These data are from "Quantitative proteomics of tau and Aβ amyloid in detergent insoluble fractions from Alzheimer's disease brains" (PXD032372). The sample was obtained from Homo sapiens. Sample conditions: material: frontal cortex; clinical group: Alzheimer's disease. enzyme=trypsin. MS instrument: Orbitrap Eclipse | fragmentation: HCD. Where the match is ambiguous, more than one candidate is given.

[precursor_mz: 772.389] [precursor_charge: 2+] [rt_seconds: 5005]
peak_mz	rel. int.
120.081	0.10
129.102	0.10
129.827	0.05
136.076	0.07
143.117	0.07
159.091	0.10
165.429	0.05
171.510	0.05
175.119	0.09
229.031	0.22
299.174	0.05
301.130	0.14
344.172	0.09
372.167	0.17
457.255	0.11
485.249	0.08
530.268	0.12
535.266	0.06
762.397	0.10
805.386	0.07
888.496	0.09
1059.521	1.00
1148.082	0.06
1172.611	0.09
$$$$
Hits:
- GWGALPAENISLC(cam)R | 0.90
Calculated monoisotopic mass: 1542.7613 Da; Bonds covered: 6 of 13; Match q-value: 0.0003; Measured neutral mass: 1542.763 Da; Residues whose order the peaks leave open: G1-G3, P6-E8, N9-I10, S11-C13
Fragment annotation: 1059.521 (y_9+); 372.167 (b_4+); 301.130 (b_3+); 530.268 (y_9++); 457.255 (a_5+); 159.091 (Imm-W); 762.397 (y_6+); 344.172 (a_4+); 175.119 (y_1+); 1172.611 (y_10+); 485.249 (b_5+); 535.266 (y_4+)